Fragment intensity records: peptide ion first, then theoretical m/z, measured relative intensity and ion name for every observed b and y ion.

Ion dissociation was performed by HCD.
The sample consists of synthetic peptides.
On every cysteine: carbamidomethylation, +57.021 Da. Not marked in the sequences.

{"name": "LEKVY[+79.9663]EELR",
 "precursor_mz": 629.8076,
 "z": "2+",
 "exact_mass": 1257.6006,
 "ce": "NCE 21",
 "mass": [175.119,243.134,288.203,371.229,417.246,470.297,508.744,573.266,713.327,789.318,842.370,888.386,971.412,1016.481,1084.496],
 "i": [11,8,30,9,3,10,100,17,3,29,3,33,23,10,3],
 "annotation": ["y1+","b2+","y2+","b3+","y3+","b4+","y7++","y8++","b5+","y5+","b6+","y6+","b7+","y7+","b8+"]}

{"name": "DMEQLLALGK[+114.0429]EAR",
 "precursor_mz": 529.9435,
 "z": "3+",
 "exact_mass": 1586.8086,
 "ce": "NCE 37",
 "mass": [175.119,246.156,247.075,309.172,337.683,375.199,376.117,394.225,429.743,486.285,504.176,617.260,674.358,787.442,858.479,971.563,1084.647],
 "i": [11,16,19,10,4,16,9,10,4,2,7,4,100,55,78,37,15],
 "annotation": ["y1+","y2+","b2+","y4++","y5++","y3+","b3+","y6++","y7++","y8++","b4+","b5+","y5+","y6+","y7+","y8+","y9+"]}

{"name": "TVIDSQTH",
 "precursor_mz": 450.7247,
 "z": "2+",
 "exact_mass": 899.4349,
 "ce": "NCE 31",
 "mass": [156.077,201.123,257.124,472.215,587.242,700.326],
 "i": [74,69,64,48,62,100],
 "annotation": ["y1+","b2+","y2+","y4+","y5+","y6+"]}

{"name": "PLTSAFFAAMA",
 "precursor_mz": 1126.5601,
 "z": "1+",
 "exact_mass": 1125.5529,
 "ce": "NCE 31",
 "mass": [211.144,221.095,312.192,399.224,470.261,617.329,764.398,835.435,906.472],
 "i": [40,13,82,27,73,100,30,57,37],
 "annotation": ["b2+","y2+","b3+","b4+","b5+","b6+","b7+","b8+","b9+"]}

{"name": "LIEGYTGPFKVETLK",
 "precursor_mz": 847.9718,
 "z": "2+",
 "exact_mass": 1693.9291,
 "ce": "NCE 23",
 "mass": [147.113,227.175,260.197,356.218,361.245,413.239,490.287,509.800,560.324,576.303,589.356,641.856,667.853,670.366,677.350,718.377,734.372,734.888,774.919,791.430,961.572,978.493,1018.593,1106.588,1119.641,1205.656,1282.704,1334.699,1339.726,1435.747,1468.768,1548.831],
 "i": [11,23,10,7,17,6,9,2,4,10,6,4,2,39,10,6,6,100,2,13,16,3,35,2,38,5,6,11,17,6,14,9],
 "annotation": ["y1+","b2+","y2+","b3+","y3+","b4+","y4+","y9++","y10++","b5+","y5+","y11++","b12++","y12++","b6+","b13++","b7+","y13++","b14++","y14++","y8+","b9+","y9+","b10+","y10+","b11+","y11+","b12+","y12+","b13+","y13+","b14+"]}